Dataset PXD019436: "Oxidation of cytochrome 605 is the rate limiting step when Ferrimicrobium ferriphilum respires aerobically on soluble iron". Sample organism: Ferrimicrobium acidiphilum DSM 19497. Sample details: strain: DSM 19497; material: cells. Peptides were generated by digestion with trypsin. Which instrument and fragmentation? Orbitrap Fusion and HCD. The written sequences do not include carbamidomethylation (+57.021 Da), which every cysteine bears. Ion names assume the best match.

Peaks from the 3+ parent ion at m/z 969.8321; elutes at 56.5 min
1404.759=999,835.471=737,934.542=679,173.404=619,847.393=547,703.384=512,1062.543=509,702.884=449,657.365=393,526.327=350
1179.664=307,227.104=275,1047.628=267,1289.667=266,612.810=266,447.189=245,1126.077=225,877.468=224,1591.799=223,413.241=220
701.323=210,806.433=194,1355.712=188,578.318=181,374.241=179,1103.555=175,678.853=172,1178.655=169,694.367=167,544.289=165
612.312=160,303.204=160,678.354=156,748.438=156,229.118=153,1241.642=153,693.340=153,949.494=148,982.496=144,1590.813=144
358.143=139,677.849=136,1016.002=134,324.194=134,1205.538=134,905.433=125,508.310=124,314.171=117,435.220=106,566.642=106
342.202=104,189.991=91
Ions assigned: y13 = 1404.759; y8 = 835.471; y9 = 934.542; y13++ M+1 = 703.384; y13++ = 702.884; b6 = 657.365; b5 = 526.327; int EP = 227.104; y10 = 1047.628; int PAYD = 447.189; y21++ = 1126.077; b4 = 413.241; y4 = 374.241; b10 = 1103.555; y11 = 1178.655; y13-NH3++ = 694.367; y3 = 303.204; y7 = 748.438; b2 = 229.118; y15 = 1590.813; int PEM = 358.143; b3-H2O = 324.194; b5-H2O = 508.310; b3 = 342.202
Proposed peptide: EVLALMPAYDLTGEPEMLVSNFIAGVK, confident
Monoisotopic mass: 2906.4810 Da | Error: -2.2 ppm | Explained intensity: 55% | Bonds covered: 15 of 26 | Source protein: Putative cytochrome P450 124 (FEAC_27970, A0A0D8FT83) | Residues: 392-418 | Protein's organism: Ferrimicrobium acidiphilum | Neutral mass: 2906.474 Da